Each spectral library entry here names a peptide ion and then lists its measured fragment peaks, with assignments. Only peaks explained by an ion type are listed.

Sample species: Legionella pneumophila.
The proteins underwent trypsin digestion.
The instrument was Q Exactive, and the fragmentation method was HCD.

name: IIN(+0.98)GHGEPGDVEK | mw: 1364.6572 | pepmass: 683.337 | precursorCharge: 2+
mz	Abundance	Ion
102.055	8	imm. E
110.072	14	imm. H
129.102	30	y1-H2O
130.086	23	y1-NH3
147.113	47	y1
195.088	9	internal GH
199.181	100	a2
227.175	24	b2
258.145	26	y2-H2O
276.155	28	y2
310.115	14	internal N(+0.98)GH
375.224	30	y3
423.199	9	internal IN(+0.98)GH
484.228	19	y9++
508.288	9	a5
512.739	17	y10++
536.283	14	b5
561.247	11	y11-H2O++
570.252	83	y11++
626.794	22	y12++
644.325	91	y6
674.331	11	parent-H2O++
722.347	32	b7
773.367	8	y7
830.389	49	y8
967.448	16	y9
991.449	22	b10
1024.470	12	y10
1090.517	13	b11
1121.487	8	y11-H2O
1139.497	81	y11
1219.560	12	b12
How sure: 99%